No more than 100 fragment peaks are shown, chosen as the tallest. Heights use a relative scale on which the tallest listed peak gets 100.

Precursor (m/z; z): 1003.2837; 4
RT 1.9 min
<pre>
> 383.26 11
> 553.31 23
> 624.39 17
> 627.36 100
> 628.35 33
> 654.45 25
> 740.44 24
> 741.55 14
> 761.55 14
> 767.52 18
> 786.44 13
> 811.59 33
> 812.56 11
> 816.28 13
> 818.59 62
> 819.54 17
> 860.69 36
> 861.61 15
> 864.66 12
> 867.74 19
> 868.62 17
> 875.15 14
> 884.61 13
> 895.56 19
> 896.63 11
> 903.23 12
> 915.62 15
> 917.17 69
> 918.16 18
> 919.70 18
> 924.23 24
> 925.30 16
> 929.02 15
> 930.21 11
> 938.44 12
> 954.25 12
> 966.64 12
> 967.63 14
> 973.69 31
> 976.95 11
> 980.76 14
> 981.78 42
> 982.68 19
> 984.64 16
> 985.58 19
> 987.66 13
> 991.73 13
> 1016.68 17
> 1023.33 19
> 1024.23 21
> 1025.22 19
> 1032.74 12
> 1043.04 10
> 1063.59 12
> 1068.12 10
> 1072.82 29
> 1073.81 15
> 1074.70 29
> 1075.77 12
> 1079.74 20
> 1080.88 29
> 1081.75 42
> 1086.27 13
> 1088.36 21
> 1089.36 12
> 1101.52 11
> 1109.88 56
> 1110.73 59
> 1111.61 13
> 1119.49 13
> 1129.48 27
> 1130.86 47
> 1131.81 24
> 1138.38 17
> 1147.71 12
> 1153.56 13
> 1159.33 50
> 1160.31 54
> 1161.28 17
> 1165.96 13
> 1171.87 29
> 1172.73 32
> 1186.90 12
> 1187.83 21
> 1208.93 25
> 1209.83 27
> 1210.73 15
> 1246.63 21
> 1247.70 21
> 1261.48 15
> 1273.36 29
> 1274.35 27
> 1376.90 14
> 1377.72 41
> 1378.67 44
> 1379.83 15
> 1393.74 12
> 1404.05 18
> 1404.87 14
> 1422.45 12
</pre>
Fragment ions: 1110.73 y31+++, 1172.73 y34+++ +GAG, 383.26 b4, 553.31 b6 +LG, 1247.70 b14, 811.59 b17++ +LNF, 917.17 b19++ +IV, 1081.75 b22++ +NTI, 624.39 b7 or b14++
Match: [Gln->pyro-Glu]-QEAALGAGAAHSEALNFIVNTILAQKPELSAQLTSIGHR
Reliability: strong, 90%
Close rivals: nothing close
Modifications: cyclisation to pyroglutamate on the N-terminus | Theoretical neutral mass: 4009.1021 Da | Explained intensity: 14% | Observed mass: 4009.106 Da

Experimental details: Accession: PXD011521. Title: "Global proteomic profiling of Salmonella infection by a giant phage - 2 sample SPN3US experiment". Cleavage enzyme: trypsin. The spectra were recorded on LTQ Orbitrap Velos. Low-resolution MS/MS; allow 0.5 m/z on fragment masses.